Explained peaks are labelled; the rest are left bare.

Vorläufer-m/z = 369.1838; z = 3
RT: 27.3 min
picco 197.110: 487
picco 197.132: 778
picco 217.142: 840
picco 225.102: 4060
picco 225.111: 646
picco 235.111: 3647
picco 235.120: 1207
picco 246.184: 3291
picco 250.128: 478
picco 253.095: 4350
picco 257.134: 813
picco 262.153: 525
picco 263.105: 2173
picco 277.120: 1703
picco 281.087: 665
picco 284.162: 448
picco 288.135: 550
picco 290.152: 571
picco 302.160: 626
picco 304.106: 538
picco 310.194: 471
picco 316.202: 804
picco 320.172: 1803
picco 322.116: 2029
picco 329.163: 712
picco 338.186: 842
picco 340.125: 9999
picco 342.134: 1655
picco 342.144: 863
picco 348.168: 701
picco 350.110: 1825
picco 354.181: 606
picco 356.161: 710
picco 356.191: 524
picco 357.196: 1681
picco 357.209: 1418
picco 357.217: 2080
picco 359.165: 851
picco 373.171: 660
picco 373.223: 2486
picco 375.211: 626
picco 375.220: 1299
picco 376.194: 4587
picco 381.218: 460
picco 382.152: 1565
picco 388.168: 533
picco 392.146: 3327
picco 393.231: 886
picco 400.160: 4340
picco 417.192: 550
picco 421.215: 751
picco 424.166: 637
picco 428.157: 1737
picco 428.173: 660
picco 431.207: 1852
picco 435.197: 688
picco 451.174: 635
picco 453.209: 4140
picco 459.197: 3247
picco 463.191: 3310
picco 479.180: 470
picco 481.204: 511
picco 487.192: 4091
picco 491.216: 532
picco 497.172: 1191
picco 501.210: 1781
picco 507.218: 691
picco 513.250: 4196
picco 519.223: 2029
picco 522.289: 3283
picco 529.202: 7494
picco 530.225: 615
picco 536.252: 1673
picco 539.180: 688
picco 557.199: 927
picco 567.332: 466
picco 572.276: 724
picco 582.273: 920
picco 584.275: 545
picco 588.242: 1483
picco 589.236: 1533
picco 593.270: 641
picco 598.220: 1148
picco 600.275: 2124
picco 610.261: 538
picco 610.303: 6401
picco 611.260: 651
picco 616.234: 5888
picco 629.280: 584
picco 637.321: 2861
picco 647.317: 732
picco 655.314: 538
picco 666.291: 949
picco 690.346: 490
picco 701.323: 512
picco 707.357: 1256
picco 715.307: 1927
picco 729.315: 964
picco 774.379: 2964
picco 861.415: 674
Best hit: not identified

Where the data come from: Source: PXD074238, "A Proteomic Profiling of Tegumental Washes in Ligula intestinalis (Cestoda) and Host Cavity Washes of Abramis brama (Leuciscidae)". Peptides were produced with trypsin as the protease. Run on timsTOF Pro.